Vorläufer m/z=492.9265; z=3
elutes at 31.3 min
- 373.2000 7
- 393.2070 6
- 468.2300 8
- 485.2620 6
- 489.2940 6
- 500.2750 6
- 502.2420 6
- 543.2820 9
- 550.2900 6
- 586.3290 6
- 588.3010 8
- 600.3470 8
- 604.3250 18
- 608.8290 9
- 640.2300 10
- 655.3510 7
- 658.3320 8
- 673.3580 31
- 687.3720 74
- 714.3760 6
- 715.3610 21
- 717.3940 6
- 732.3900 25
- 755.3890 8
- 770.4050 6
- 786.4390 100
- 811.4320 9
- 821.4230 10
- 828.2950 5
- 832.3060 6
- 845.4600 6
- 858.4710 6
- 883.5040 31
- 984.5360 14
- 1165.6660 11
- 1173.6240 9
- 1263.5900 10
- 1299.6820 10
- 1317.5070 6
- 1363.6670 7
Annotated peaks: {"y4": 489.2940, "y5 +D": 604.3250, "y6 +Q": 732.3900, "y7 +I": 845.4600, "y10 2+ +KNE": 608.8290, "y11 +M[Oxidation]": 1363.6670, "b6 2+": 373.2000, "y5-H2O": 586.3290, "y6-H2O": 714.3760, "y6-NH3": 715.3610, "y11-CH4SO": 1299.6820, "b4-H2O": 485.2620}
Suggested sequence: IM[Oxidation]KNEIQDLQTK [99%]
Modified residues: oxidation on M2; Precursor mass error: -5.2 ppm; Intensity explained: 23%; Cleavages seen: 6 of 11; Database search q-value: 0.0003; Neutral mass: 1475.758 Da

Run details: Sample from Homo sapiens. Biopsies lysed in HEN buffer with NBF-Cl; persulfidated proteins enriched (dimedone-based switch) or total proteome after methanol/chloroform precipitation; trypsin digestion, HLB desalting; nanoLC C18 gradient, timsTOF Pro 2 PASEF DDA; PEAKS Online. Recorded for this sample: material: esophageal biopsy. The protein sample was treated with trypsin for digestion. Measured on timsTOF Pro 2.